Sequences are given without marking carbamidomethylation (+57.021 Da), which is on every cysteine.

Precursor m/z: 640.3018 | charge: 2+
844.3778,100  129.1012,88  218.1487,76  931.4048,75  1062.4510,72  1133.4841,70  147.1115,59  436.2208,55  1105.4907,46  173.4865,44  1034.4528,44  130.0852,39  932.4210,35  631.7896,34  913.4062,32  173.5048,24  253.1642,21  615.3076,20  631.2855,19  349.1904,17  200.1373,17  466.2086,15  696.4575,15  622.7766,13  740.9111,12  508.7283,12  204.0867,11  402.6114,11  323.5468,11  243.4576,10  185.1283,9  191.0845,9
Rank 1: LRDTENDSMAK
Confidence: 0.99
Modified residues: none; Chemical formula: C50H86N16O21S; Calculated monoisotopic mass: 1278.5874 Da; Backbone bonds with an ion: 5 of 10; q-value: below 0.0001; Source protein: Formin-like protein 1 (Fmnl1, Q9JL26); Protein's organism: Mus musculus; Order not shown by the fragments: L1-E5, N6-D7
Fragment assignments:
844.3778,100[b(7)]  129.1012,88[y(1)-H2O]  218.1487,76[y(2)]  931.4048,75[b(8)]  1062.4510,72[b(9)]  1133.4841,70[b(10)]  147.1115,59[y(1)]  436.2208,55[y(4)]  1105.4907,46[a(10)]  173.4865,44[n/a]  1034.4528,44[a(9)]  130.0852,39[y(1)-NH3]  932.4210,35[n/a]  631.7896,34[precursor-NH3++]  913.4062,32[b(8)-H2O]  173.5048,24[n/a]  253.1642,21[b(2)-NH3]  615.3076,20[b(5)]  631.2855,19[precursor-H2O++]  349.1904,17[y(3)]  200.1373,17[y(2)-H2O]  466.2086,15[b(8)++]  696.4575,15[n/a]  622.7766,13[n/a]  740.9111,12[n/a]  508.7283,12[n/a]  204.0867,11[n/a]  402.6114,11[n/a]  323.5468,11[n/a]  243.4576,10[n/a]  185.1283,9[n/a]  191.0845,9[n/a]

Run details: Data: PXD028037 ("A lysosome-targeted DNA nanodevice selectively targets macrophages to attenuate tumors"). Source organism: Mus musculus. Cells lysed in 4% sodium deoxycholate, reduced with DTT, alkylated with iodoacetamide, trypsin digested overnight, SDC removed by TFA precipitation, desalted on Oasis HLB µElution plate; LC-MS/MS on Orbitrap Fusion Lumos. The protein sample was treated with trypsin for digestion. The peptide ions were fragmented by HCD; the mass spectrometer was Orbitrap Fusion Lumos.